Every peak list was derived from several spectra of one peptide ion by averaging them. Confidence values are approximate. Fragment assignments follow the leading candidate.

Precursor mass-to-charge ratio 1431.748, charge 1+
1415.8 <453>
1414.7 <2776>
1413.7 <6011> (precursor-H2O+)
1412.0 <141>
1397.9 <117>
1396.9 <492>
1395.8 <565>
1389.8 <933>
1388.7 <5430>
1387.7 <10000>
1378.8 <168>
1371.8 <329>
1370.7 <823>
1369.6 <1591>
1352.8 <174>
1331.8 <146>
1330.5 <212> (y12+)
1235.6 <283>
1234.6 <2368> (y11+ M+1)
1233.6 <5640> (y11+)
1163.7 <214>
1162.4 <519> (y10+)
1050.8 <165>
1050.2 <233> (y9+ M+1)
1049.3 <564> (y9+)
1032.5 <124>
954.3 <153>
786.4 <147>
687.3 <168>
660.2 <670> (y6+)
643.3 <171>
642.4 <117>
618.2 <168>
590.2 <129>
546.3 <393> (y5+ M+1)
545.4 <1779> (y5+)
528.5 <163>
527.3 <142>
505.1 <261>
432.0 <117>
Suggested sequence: TPAIPYEDLSVAR, 99%
Modifications: none | Calculated mass: 1430.7405 Da | Matched intensity: 41% | Bond coverage: 6 of 12

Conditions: Organism of origin: Escherichia coli. Note that fragmentation was by CID. The fragment scans are low resolution (about ±0.5 m/z).